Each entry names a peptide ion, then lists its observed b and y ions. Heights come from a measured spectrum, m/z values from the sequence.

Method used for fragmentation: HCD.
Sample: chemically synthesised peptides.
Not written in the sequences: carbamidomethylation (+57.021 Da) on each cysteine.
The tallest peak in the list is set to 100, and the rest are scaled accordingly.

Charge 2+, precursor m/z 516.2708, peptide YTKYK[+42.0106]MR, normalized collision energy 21
- 175.119 | 9 <y1>
- 265.118 | 25 <b2>
- 306.159 | 7 <y2>
- 384.215 | 100 <y5^2>
- 393.213 | 11 <b3>
- 434.739 | 54 <y6^2>
- 476.265 | 19 <y3>
- 556.277 | 7 <b4>
- 639.328 | 62 <y4>
- 726.382 | 3 <b5>
- 767.423 | 50 <y5>
- 857.423 | 5 <b6>
- 868.471 | 8 <y6>

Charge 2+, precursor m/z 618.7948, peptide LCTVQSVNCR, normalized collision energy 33
- 175.119 | 19 <y1>
- 274.122 | 50 <b2>
- 335.150 | 7 <y2>
- 375.170 | 19 <b3>
- 382.179 | 3 <y6^2>
- 449.193 | 25 <y3>
- 474.238 | 2 <b4>
- 548.261 | 19 <y4>
- 562.253 | 4 <y9^2>
- 602.297 | 6 <b5>
- 635.293 | 69 <y5>
- 763.352 | 94 <y6>
- 862.420 | 47 <y7>
- 963.468 | 100 <y8>
- 1123.498 | 8 <y9>

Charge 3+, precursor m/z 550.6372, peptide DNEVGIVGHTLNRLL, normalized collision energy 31
- 132.102 | 6 <y1>
- 230.077 | 33 <b2>
- 245.186 | 2 <y2>
- 359.120 | 29 <b3>
- 401.287 | 1 <y3>
- 433.764 | 14 <y7^2>
- 458.188 | 2 <b4>
- 462.275 | 16 <y8^2>
- 511.809 | 26 <y9^2>
- 515.330 | 5 <y4>
- 568.351 | 7 <y10^2>
- 596.862 | 100 <y11^2>
- 628.414 | 7 <y5>
- 646.396 | 38 <y12^2>
- 710.917 | 16 <y13^2>
- 729.462 | 18 <y6>
- 759.905 | 2 <b14^2>
- 866.521 | 7 <y7>
- 923.542 | 17 <y8>
- 1022.611 | 6 <y9>
- 1192.716 | 1 <y11>

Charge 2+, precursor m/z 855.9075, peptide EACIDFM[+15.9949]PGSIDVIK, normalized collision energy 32
- 147.113 | 10 <y1>
- 201.087 | 4 <b2>
- 260.197 | 11 <y2>
- 359.265 | 7 <y3>
- 361.118 | 46 <b3>
- 474.202 | 2 <b4>
- 474.292 | 16 <y4>
- 488.263 | 1 <y9^2>
- 587.376 | 6 <y5>
- 589.229 | 3 <b5>
- 674.408 | 5 <y6>
- 731.430 | 7 <y7>
- 736.297 | 4 <b6>
- 828.483 | 100 <y8>
- 883.332 | 2 <b7>
- 975.518 | 15 <y9>
- 1122.586 | 13 <y10>
- 1237.613 | 24 <y11>
- 1350.697 | 7 <y12>

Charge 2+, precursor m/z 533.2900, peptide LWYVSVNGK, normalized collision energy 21
- 204.134 | 1 <y2>
- 300.171 | 64 <b2>
- 318.177 | 1 <y3>
- 383.708 | 2 <y7^2>
- 417.246 | 3 <y4>
- 463.234 | 11 <b3>
- 476.748 | 9 <y8^2>
- 504.278 | 15 <y5>
- 562.302 | 3 <b4>
- 603.346 | 20 <y6>
- 766.409 | 100 <y7>
- 952.489 | 7 <y8>